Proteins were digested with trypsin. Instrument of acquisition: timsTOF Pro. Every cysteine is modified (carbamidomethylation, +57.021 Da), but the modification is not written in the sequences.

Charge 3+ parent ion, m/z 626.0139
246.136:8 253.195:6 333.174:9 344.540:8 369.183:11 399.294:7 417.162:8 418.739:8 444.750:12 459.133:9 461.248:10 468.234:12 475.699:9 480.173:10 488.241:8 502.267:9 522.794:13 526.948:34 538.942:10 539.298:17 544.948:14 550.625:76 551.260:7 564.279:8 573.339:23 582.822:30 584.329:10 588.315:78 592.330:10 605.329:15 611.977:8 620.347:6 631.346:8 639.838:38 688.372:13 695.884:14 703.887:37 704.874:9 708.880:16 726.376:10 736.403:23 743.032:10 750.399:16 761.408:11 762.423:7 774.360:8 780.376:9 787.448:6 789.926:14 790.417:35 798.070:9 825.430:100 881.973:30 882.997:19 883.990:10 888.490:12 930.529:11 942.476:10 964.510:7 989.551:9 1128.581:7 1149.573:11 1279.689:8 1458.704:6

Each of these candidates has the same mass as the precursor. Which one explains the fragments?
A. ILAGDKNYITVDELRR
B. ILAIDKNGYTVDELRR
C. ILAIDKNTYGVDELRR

It is A, ILAGDKNYITVDELRR. b and y ions with a match: 12 for A, 8 for B and 6 for C.

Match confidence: high, 99%
Fragment ions:
| m/z | ion |
|---|---|
| 444.750 | y7++ |
| 526.948 | y13+++ |
| 550.625 | y14+++ |
| 573.339 | y4 |
| 582.822 | y9++ |
| 588.315 | y15+++ |
| 620.347 | prec-NH3+++ |
| 639.838 | y10++ |
| 688.372 | y5 |
| 703.887 | y11++ |
| 761.408 | y12++ |
| 787.448 | y6 |
| 789.926 | y13++ |
| 825.430 | y14++ |
| 881.973 | y15++ |
| 888.490 | y7 |